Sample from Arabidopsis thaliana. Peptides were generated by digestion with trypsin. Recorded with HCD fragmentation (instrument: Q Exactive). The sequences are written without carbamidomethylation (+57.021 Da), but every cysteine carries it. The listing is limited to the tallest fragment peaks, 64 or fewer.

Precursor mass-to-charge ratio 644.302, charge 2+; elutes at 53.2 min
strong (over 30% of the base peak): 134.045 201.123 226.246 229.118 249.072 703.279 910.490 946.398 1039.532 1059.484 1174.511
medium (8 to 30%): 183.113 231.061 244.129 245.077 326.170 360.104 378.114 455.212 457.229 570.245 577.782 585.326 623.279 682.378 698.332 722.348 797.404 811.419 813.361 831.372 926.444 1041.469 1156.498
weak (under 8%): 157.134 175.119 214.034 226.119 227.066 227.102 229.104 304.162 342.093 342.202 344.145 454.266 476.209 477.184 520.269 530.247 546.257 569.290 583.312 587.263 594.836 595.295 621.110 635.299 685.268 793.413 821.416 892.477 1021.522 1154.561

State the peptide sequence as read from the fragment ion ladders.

The neutral mass calculated from the precursor m/z 644.302 and charge 2+ is 1286.589 Da.

Reading the y ions from the C-terminus, with water plus a proton (19.018) as the start:
y1 134.045: +115.027 = D
y2 249.072: +115.027 = D
y3 378.114: +129.042 = E
y4 477.184: +99.070 = V
y6 703.279: +226.095 = perhaps E + P (order unknown)
y7 831.372: +128.093 = K
y8 946.398: +115.026 = D
y9 1059.484: +113.086 = L/I
y10 1174.511: +115.027 = D
Last y ion to MH+: 113.09 = L/I

b ladder, starting at 1.007 for a proton, read from the N-terminus:
b2 229.118: +228.111 = perhaps D + L/I, or E + V, or M + P (order unknown)
b3 342.202: +113.084 = L/I
b4 457.229: +115.027 = D
b5 585.326: +128.097 = K
b6 682.378: +97.052 = P
b7 811.419: +129.041 = E
b8 910.490: +99.071 = V
b9 1039.532: +129.042 = E
b10 1154.561: +115.029 = D
From the final b ion to the full peptide (MH+, water subtracted): 115.03 = D

Matched to IDLDKPEVEDD, 1286.588 Da calc. The masses do not tell L from I, so that choice is not read from the ladders.

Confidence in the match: very strong
Annotated peaks:
mz,ion
229.12,b2
249.07,y2
1059.48,y9
1174.51,y10
201.12,a2
703.28,y6
1039.53,b9
134.05,y1
946.40,y8
910.49,b8
1041.47,y9-H2O
811.42,b7
831.37,y7
457.23,b4
378.11,y3
360.10,y3-H2O
231.06,y2-H2O
682.38,b6
577.78,b10^2+
813.36,y7-H2O
455.21,PEVE internal
570.25,PEVED internal
326.17,PEV internal
244.13,DK internal
585.33,b5
1156.50,y10-H2O
245.08,ED internal
1154.56,b10
342.20,b3
227.10,PE internal
635.30,precursor-H2O^2+
454.27,LDKP internal
344.15,DLD internal
227.07,ED-H2O internal
1021.52,b9-H2O
685.27,y6-H2O
793.41,b7-H2O
530.25,y9^2+
477.18,y4
520.27,b9^2+
892.48,b8-H2O